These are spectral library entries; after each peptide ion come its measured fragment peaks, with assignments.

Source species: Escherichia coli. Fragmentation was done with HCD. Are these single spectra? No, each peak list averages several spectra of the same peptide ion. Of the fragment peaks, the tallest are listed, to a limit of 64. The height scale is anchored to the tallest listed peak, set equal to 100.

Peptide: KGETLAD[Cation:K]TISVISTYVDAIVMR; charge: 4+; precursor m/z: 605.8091
120.081 = 8
129.102 = 45
136.076 = 70 imm. Y
157.134 = 8
158.092 = 10
159.077 = 11
169.097 = 10 b2-NH3
174.070 = 8
175.119 = 65 y1
187.144 = 22
203.121 = 9 y3++
270.110 = 11 GET-H2O internal
288.120 = 11 GET internal
289.134 = 29 y2-NH3
300.158 = 14 DAI internal
306.159 = 31 y2
388.206 = 10 y3-NH3
398.205 = 11 b4-H2O
405.227 = 78 y3
416.214 = 10 b4
470.232 = 8
470.569 = 9
518.312 = 47 y4
525.258 = 11
529.300 = 16 b5
559.761 = 8
563.283 = 9
577.780 = 8
589.349 = 81 y5
611.632 = 9
650.313 = 10
687.355 = 19 y6-NH3
687.841 = 8
688.347 = 9 y6-NH3 iso1
691.843 = 9
694.348 = 8
694.844 = 9
696.835 = 10
701.334 = 12
703.360 = 10
704.375 = 100 y6
706.363 = 11
709.344 = 9
709.839 = 23
710.351 = 12
715.357 = 27
724.352 = 14
724.849 = 16
731.345 = 11
746.365 = 11
746.870 = 12
765.369 = 11
771.886 = 8
773.389 = 9
780.884 = 12
795.390 = 8
801.382 = 8
803.445 = 23 y7
809.405 = 10 b15++
816.408 = 16
852.397 = 20
966.513 = 8 y8
1067.559 = 8 y9
1154.598 = 9 y10
Posterior probability: 0.99

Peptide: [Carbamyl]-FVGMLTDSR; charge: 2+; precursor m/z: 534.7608
104.053 = 2 imm. M
110.072 = 14
112.087 = 1 imm. R-NH3
120.081 = 70 imm. F
129.103 = 2 VG-CO internal
130.087 = 1
136.076 = 2
157.098 = 2 VG internal
158.092 = 4 y1-NH3
163.087 = 75 a1
175.119 = 10 y1
189.069 = 2 GM internal
191.064 = 2
191.081 = 70 b1
191.099 = 1
201.122 = 2
209.105 = 2
209.139 = 8
215.139 = 1 LT internal
217.082 = 1 TD internal
217.138 = 1
219.149 = 20
237.135 = 11
245.126 = 6 y2-NH3
247.144 = 5
256.093 = 2
262.151 = 69 y2
262.179 = 2
273.122 = 1
288.136 = 1 VGM internal
290.150 = 19 b2
304.165 = 11
308.171 = 4
322.186 = 2
332.207 = 4
347.170 = 30 b3
350.218 = 4
377.179 = 6 y3
387.131 = 1
393.258 = 2
421.256 = 4
461.197 = 2 y4-NH3
463.304 = 2
478.224 = 20
506.352 = 1
573.300 = 1
574.285 = 1 y5-NH3
591.308 = 25
722.351 = 16 y6
735.348 = 1
761.359 = 4 y7-H2O
762.350 = 2 y7-NH3
779.371 = 100 y7
817.116 = 1
860.418 = 1
878.440 = 31 y8
Posterior probability: 0.99

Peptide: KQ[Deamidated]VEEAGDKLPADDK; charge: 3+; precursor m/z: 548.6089
115.087 = 3
120.081 = 9
129.093 = 3
129.102 = 100 y1-H2O
130.086 = 11 y1-NH3
136.062 = 12
147.113 = 24 y1
152.057 = 13
159.113 = 6
169.097 = 3 PA internal
201.124 = 6
207.113 = 2
211.107 = 3
213.123 = 3
226.119 = 10
240.135 = 12 b2-H2O
241.118 = 4 b2-NH3
244.129 = 8 y2-H2O
258.145 = 2 b2
259.093 = 3 EE internal
262.140 = 56 y2
273.132 = 8 y5++
283.140 = 3
284.125 = 15 PAD internal
357.215 = 3 b3
372.190 = 2 b7++
377.168 = 10 y3
397.206 = 2 LPAD internal
399.152 = 18 PADD internal
417.163 = 4
448.205 = 6 y4
485.272 = 3
486.267 = 3 b4
502.202 = 3
515.268 = 5 y10++
527.247 = 5 y5-H2O
542.938 = 3 prec-NH3+++
545.257 = 78 y5
579.787 = 3 y11++
614.317 = 4
615.301 = 4 b5
644.311 = 3 y12++
658.340 = 17 y6
686.341 = 3 b6
691.845 = 4 b13++
693.843 = 6 y13++
725.351 = 2 b7-H2O
733.339 = 3
743.364 = 5 b7
749.364 = 4 b14++
758.366 = 9 y14++
786.439 = 2 y7
840.366 = 3 b8-H2O
841.364 = 3 b8-NH3
842.426 = 4
857.404 = 6
858.395 = 13 b8
862.389 = 2
909.462 = 3
949.407 = 3
953.469 = 3
958.489 = 4 y9
986.487 = 5 b9
1099.569 = 5 b10
Posterior probability: 0.99

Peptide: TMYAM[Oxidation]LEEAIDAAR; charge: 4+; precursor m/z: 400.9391
101.071 = 11
102.055 = 7 imm. E
104.053 = 10 imm. M
110.071 = 100
120.081 = 24
129.102 = 28
130.086 = 20
136.076 = 76 imm. Y
143.118 = 8
147.113 = 39
157.097 = 45
171.113 = 7
173.092 = 9
175.119 = 26 y1
187.145 = 11
193.108 = 11
197.128 = 9
201.124 = 10
204.078 = 6
205.101 = 78 a2
207.113 = 9
215.139 = 36
221.105 = 12
233.096 = 60 b2
235.108 = 15
243.134 = 27
244.166 = 7
260.197 = 21
267.113 = 7
285.103 = 9
317.193 = 32 y3
318.145 = 15
336.156 = 10
372.176 = 14 LEE internal
396.159 = 26 b3
432.218 = 17 y4
449.186 = 7 b4-H2O
461.697 = 8
467.196 = 7 b4
517.219 = 12
526.219 = 12
545.305 = 11 y5
550.234 = 6 b5-CH4SO
552.302 = 6
616.342 = 25 y6
714.294 = 8
721.327 = 8
745.385 = 31 y7
746.378 = 11 y7 iso1
777.381 = 14
778.366 = 20
785.323 = 13
874.427 = 54 y8
897.885 = 6
898.378 = 12
922.947 = 10
923.437 = 6
972.466 = 8
987.512 = 38 y9
1057.520 = 8
1088.556 = 48
1141.586 = 6 y11-CH4SO
1159.599 = 37
1322.656 = 28
Posterior probability: 0.99